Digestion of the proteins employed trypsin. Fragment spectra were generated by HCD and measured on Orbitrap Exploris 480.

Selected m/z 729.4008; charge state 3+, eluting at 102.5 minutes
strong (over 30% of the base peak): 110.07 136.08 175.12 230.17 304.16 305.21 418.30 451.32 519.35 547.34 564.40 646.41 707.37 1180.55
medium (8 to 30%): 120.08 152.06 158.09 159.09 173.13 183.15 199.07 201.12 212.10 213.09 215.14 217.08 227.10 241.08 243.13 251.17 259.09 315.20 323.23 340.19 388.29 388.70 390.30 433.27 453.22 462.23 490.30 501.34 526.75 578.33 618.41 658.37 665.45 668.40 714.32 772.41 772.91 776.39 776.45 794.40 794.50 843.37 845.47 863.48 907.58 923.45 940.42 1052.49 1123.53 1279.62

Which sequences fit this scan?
{"[TMTpro]-LC[Carbamidomethyl]ESEEAGVIETIK[TMTpro]": 0.99}

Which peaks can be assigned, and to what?
y1 at 451.32; y2 at 564.40; y3 at 665.45; y4 at 794.50; y5 at 907.58; b1 at 418.30; b2 at 578.33; b3 at 707.37; b4 at 794.40; b5 at 923.45; b6 at 1052.49; b7 at 1123.53; b8 at 1180.55; b9 at 1279.62; b4-H2O at 776.39; a1 at 390.30; intact tag at 305.21

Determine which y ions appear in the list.
y1, y2, y3, y4 and y5.

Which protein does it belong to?
Tetratricopeptide repeat protein 39C (TTC39C, Q8N584), residues 96 to 109.